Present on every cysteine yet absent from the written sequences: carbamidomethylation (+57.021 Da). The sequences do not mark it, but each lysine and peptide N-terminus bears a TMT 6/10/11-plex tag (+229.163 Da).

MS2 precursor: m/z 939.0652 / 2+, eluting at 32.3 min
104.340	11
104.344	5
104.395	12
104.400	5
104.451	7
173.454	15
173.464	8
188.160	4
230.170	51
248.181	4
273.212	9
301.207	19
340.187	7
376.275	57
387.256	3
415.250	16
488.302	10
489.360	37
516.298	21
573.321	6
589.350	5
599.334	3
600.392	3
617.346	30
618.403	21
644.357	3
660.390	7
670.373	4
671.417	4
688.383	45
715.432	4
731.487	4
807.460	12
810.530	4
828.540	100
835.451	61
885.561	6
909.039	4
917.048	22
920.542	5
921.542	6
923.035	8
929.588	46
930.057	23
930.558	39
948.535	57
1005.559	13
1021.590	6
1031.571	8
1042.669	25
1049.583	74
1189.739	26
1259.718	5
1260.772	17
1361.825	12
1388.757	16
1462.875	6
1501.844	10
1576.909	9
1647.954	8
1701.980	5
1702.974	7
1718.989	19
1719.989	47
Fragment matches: 230.17: tag ion; 273.21: a1; 301.21: b1; 340.19: PLE internal; 376.28: y1; 387.26: a2; 415.25: b2; 488.30: a3; 489.36: y2; 516.30: b3; 589.35: a4; 599.33: b4-H2O; 600.39: y3-H2O; 617.35: b4; 618.40: y3; 660.39: a5; 670.37: b5-H2O; 688.38: b5; 731.49: y4; 807.46: a6; 810.53: y5-H2O; 828.54: y5; 835.45: b6; 920.54: a7; 929.59: y6; 930.06: parent-H2O++; 930.56: parent-H2O++ isotope; 948.54: b7; 1021.59: a8; 1031.57: b8-H2O; 1042.67: y7; 1049.58: b8; 1189.74: y8; 1259.72: b10; 1260.77: y9; 1361.83: y10; 1388.76: b11; 1462.88: y11; 1501.84: b12; 1576.91: y12
Match: ANTTAFLTPLEIK
Certainty: 99%
Lower-ranked matches: nothing close
Molecular formula: C81[13C]8H147N17[15N]2O24; Theoretical neutral mass: 1876.1075 Da; Matched intensity: 80%; Bond coverage: 12 of 12; Species: Homo sapiens; Residues whose order the peaks leave open: none

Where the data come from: This sample is of Homo sapiens origin. Sample conditions: material: sperm from semen; clinical group: normal. Cleavage enzyme: trypsin. Instrument: Orbitrap Fusion (fragmentation by HCD).